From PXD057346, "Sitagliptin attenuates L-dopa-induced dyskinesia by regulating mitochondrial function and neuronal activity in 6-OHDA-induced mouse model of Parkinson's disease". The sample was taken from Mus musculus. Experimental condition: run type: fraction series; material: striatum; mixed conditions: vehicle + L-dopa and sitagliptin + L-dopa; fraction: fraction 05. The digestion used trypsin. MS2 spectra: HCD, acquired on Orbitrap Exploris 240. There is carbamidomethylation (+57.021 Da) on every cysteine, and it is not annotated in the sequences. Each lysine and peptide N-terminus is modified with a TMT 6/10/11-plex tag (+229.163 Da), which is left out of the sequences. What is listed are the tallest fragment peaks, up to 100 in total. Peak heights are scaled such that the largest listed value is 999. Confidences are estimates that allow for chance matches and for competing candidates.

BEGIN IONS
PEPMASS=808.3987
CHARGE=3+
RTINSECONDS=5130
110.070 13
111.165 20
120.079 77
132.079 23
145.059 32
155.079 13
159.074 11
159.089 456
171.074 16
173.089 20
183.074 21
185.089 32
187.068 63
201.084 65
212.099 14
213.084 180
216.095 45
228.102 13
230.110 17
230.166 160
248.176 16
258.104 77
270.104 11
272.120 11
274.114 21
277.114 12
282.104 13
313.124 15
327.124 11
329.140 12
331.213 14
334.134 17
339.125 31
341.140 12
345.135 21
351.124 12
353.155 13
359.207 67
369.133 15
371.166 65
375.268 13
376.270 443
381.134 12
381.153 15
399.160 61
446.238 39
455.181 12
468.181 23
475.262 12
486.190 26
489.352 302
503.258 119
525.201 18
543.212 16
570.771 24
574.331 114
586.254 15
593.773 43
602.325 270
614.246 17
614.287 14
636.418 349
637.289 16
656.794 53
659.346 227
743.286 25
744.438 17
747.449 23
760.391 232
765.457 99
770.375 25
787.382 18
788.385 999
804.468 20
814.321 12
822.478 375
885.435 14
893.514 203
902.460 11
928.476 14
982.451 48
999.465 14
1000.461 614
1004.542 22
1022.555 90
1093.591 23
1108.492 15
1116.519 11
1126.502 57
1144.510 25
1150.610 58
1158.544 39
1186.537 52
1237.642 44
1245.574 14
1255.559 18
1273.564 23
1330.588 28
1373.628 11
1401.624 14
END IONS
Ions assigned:
ion	m/z
Imm-F	120.079
int SG	145.059
int GE-28	159.074
Imm-W	159.089
int AE-28	173.089
int AE-18	183.074
int PD-28	185.089
int GE	187.068
int AE	201.084
int PD	213.084
int SGA	216.095
intact tag	230.166
int GAE	258.104
int AEA	272.120
int WS	274.114
int EF	277.114
int GAEA	329.140
a1	331.213
int GEF	334.134
int SGAE	345.135
b1	359.207
y1	376.270
int PDW	399.160
b2	446.238
a3	475.262
int PDWS	486.190
y2	489.352
b3	503.258
int PDWSG	543.212
a4	574.331
b4	602.325
int PDWSGA	614.246
y3	636.418
b5	659.346
y4-18	747.449
a6	760.391
y4	765.457
b6-18	770.375
b6	788.385
y5-18	804.468
y5	822.478
b7	885.435
y6	893.514
b8-18	982.451
b8	1000.461
y7-18	1004.542
y7	1022.555
y8	1093.591
y9	1150.610
a9	1158.544
b9	1186.537
y10	1237.642
a10	1245.574
b10-18	1255.559
b10	1273.564
b11	1330.588
a12	1373.628
b12	1401.624
Interpretation: ESGVGEPDWSGAEAGEFLK (very high)
Modified residues: only the fixed ones
Formula: C102[13C]8H165N23[15N]2O36
Precursor error: -13.0 ppm
Share of listed intensity explained: 89%
Protein match: 182 kDa tankyrase-1-binding protein (Tnks1bp1, P58871)
Location: 1245-1263
Organism: Mus musculus
Precursor neutral mass: 2422.174 Da